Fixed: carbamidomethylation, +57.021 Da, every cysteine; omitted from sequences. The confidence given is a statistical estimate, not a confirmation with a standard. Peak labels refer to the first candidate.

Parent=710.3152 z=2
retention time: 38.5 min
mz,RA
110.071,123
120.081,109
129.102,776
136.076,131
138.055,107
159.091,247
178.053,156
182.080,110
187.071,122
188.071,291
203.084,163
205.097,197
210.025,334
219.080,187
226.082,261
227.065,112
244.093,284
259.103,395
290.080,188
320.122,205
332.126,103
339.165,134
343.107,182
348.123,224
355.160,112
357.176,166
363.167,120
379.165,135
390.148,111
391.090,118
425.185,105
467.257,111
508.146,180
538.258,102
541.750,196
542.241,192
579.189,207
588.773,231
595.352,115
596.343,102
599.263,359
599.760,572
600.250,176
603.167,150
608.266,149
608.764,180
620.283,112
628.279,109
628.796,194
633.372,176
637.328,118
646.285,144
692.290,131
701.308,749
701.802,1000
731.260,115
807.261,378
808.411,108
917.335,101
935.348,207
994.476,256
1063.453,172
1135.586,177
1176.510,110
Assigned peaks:
- y1, 205.097
- y2, 320.122
- y6, 807.261
- y7, 935.348
- y8, 1063.453
- y9++, 588.773
- y10++, 646.285
- b2, 244.093
- b3, 357.176
- b10++, 608.266
- y7-H2O, 917.335
- b2-H2O, 226.082
- b2-NH3, 227.065
- b3-H2O, 339.165
- b4-H2O, 467.257
- b5-H2O, 595.352
- b5-NH3, 596.343
- b7-NH3, 808.411
- b9-H2O++, 541.750
- b9-NH3++, 542.241
- b10-H2O++, 599.263
- b10-NH3++, 599.760
- precursor-H2O++, 701.308
- precursor-NH3++, 701.802
- int. DCD, 391.090
- int. PDCDD, 603.167
- immonium W, 159.091
- b10++ isotope, 608.764
Possible identities:
#1 QDIKKPDCDDW [0.99]
Formula: C60H90N16O22S
Calculated mass: 1418.6136 Da
Precursor mass error: +1.6 ppm
Intensity explained: 52%
Cleavages seen: 7 of 10
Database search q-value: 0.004
Measured neutral mass: 1418.616 Da

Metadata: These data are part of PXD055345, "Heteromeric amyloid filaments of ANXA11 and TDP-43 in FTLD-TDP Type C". Organism(s): Homo sapiens. Sample conditions: material: prefrontal cortex, sarkosyl-insoluble filament extract; clinical group: FTLD-TDP type C; extract: sarkosyl-insoluble, chymotrypsin digest; fraction: 1. Enzyme: chymotrypsin. The peptide ions were fragmented by HCD; the mass spectrometer was Q Exactive Plus.